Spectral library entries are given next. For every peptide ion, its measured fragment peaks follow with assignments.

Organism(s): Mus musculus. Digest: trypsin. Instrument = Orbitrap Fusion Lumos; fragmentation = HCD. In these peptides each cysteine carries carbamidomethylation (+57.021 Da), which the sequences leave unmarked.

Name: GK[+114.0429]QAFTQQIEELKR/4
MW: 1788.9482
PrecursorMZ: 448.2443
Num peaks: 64
171.113 17
175.119 28 y1
191.118 7
195.076 8
197.128 8
208.652 8 y3 2+
212.103 7 TQ-H2O internal
230.113 20 TQ internal
240.099 9
243.142 7
257.125 7 QQ internal
271.139 12
300.167 22 b2
301.162 9
303.214 18 y2
309.671 10
328.689 10 y5-H2O 2+
337.694 7 y5 2+
353.184 7
358.171 8 TQQ internal
371.204 8 K[+114.0429]Q internal
394.238 15 y6 2+
416.297 24 y3
425.227 9
425.482 9
428.226 34 b3
429.487 16
429.736 12
442.242 7 K[+114.0429]QA internal
458.266 13 y7 2+
464.759 9
481.251 7 b4-H2O
482.234 11 b4-NH3
485.927 10
499.263 30 b4
504.777 13
505.271 12
513.288 36 y8-H2O 2+
513.785 64 y8-NH3 2+
522.294 10 y8 2+
523.296 11
545.342 45 y4
546.308 12
546.798 9
551.807 24
572.818 36 y9 2+
587.328 46
604.366 23
629.318 8
637.348 10 y10-H2O 2+
646.343 24
646.855 11
656.368 9 y5-H2O
674.380 100 y5
703.436 10
787.463 58 y6
817.472 24
897.516 10 y7-H2O
898.502 18 y7-NH3
915.521 57 y7
929.488 7
946.514 29
1026.561 10 y8-NH3
1043.587 10 y8
Reliability: 0.99

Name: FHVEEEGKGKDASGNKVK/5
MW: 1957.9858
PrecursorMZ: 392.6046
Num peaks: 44
159.076 7
166.061 9
175.118 10
186.123 16
209.139 9
212.118 10
222.614 7
226.117 10
237.134 11
241.081 8
246.180 16 y2
249.159 67
252.124 8
257.139 17 a2
268.107 22
277.153 14
283.139 9
285.134 100 b2
311.154 12
316.689 9 y6 2+
349.730 22
361.145 5
361.183 40
366.177 6 HVE internal
384.202 42 b3
396.894 10 y12 3+
399.234 7 GNKV internal
433.903 9
434.236 10
444.217 55
486.265 12
502.279 9 y10 2+
508.218 93
513.243 21 b4
520.269 7
545.340 17 y5
557.302 28
595.332 5
601.398 13
621.296 34
632.370 22 y6
642.287 15 b5
648.304 6
703.405 9 y7
Reliability: 0.99

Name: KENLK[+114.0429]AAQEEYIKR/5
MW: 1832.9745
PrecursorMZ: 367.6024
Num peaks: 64
147.113 14
161.997 18
175.118 45 y1
178.289 8
180.102 48
187.005 23
197.129 10
217.003 37
226.116 15
232.942 9
235.014 27
240.133 21 b2-H2O
241.081 14
246.156 10
250.953 8
257.160 8
258.144 8 b2
260.197 12
261.127 9
266.060 16
271.140 8 AAQ internal
286.187 10 y2-NH3
290.184 16 y4 2+
291.039 36
291.110 9
303.215 44 y2
309.155 8
311.995 8
321.123 26
327.206 8
336.207 33
345.699 19 y5-H2O 2+
354.179 13 b3-H2O
354.706 8 y5 2+
355.160 31 b3-NH3
355.213 10
359.203 9
370.127 9
372.188 66 b3
375.199 14
410.224 30 y6-H2O 2+
416.298 43 y3
419.227 12 y6 2+
457.276 22 a4
458.271 8
465.740 14
468.245 11 b4-NH3
474.253 27 y7-H2O 2+
474.745 83 y7-NH3 2+
475.219 13
475.285 59
485.272 25 b4
488.278 9
501.258 30
502.298 42
518.775 9 y8 2+
554.293 9 y9 2+
558.323 57
579.362 47 y4
604.315 11
622.322 100
708.403 33 y5
837.446 32 y6
948.484 25 y7-NH3
Reliability: 0.99

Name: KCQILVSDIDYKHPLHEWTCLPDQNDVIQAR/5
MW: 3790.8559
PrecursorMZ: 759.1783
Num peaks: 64
173.127 10
175.118 11 y1
213.085 17 PD internal
230.112 9
233.131 14
246.155 11 y2
341.145 23 PDQ internal
374.214 38 y3
487.297 100 y4
530.274 12 b4
553.192 12
569.775 11 y10-NH3 2+
570.211 19 PDQND internal
578.293 14 y10 2+
586.363 52 y5
643.358 15 b5
701.395 45 y6
736.628 10
736.829 9
739.896 10
742.417 11 b6
744.403 11
746.380 10
764.071 11
782.723 10
783.059 19
788.728 12 b19 3+
792.407 14 b13-NH3 2+
806.071 18
811.724 11
812.070 25
815.436 39 y7
833.074 12
836.402 23
842.062 22 b20 3+
842.405 49
848.490 24
849.754 19
850.107 17
850.778 20
851.130 13
870.775 18
871.092 15
871.452 29
871.715 17
874.434 11
879.752 18
880.106 52
907.483 14
926.494 69
927.460 17 b8-NH3
943.492 12 y8
944.486 19 b8
947.555 10
951.450 10
975.010 12
1041.500 10 y9-NH3
1058.529 15 y9
1069.849 18
1138.542 11 y10-NH3
1155.579 17 y10
1156.566 17
1172.591 10 b10
1319.646 20
Reliability: 0.99